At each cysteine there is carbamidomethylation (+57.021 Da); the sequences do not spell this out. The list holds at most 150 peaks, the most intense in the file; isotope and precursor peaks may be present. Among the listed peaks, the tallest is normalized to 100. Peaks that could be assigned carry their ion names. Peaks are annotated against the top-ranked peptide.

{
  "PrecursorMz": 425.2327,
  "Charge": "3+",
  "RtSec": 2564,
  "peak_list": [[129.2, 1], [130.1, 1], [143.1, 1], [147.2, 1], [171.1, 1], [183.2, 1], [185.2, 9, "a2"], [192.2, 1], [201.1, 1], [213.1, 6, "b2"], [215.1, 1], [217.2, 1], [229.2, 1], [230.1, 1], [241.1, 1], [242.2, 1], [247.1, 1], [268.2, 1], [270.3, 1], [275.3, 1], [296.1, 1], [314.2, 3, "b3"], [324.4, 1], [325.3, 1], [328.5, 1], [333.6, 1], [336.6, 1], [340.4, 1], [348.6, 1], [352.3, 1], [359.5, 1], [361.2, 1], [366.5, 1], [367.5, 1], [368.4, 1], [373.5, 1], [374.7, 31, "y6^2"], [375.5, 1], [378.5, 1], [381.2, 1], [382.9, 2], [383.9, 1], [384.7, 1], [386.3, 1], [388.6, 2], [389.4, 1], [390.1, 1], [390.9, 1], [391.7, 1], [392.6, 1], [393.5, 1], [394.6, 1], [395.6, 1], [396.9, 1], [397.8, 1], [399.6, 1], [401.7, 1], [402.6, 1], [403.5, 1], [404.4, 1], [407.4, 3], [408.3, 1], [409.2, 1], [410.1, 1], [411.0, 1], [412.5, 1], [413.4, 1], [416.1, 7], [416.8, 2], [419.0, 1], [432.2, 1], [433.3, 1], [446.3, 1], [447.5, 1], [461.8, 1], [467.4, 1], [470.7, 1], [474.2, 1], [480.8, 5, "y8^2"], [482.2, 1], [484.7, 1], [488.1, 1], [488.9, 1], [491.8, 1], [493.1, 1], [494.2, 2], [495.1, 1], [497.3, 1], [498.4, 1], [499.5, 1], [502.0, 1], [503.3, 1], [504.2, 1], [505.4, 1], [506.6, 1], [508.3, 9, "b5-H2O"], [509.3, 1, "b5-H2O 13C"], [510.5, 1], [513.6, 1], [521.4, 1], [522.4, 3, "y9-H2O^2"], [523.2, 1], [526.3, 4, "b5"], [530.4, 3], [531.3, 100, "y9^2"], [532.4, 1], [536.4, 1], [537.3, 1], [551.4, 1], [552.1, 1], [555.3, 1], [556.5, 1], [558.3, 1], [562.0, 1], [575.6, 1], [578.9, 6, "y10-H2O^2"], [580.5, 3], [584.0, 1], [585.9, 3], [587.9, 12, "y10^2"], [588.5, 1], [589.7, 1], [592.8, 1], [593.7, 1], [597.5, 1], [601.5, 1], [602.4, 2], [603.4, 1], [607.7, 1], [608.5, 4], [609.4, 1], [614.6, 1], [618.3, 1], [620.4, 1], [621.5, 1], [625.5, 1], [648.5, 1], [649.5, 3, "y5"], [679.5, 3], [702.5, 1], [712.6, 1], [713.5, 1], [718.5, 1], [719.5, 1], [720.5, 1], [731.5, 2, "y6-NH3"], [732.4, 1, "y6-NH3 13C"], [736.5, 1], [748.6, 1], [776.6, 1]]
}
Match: VITPDVKENMK (firm)
Precursor mass error: +1.2 ppm
Backbone bonds with an ion: 5 of 10
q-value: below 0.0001
Protein match: Ketol-acid reductoisomerase (NADP(+)) (ilvC, A6QIQ2)
Species: Staphylococcus aureus
Observed mass: 1272.676 Da
Order taken from the database: P4-D5, K7-K11

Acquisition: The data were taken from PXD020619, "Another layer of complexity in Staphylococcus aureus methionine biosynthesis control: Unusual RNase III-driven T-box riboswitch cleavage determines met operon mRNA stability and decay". The sample was obtained from Staphylococcus aureus subsp. aureus str. Newman. Proteins were subjected to digestion with trypsin. Frag. method: CID. Expect fragment mass errors of up to 0.5 m/z.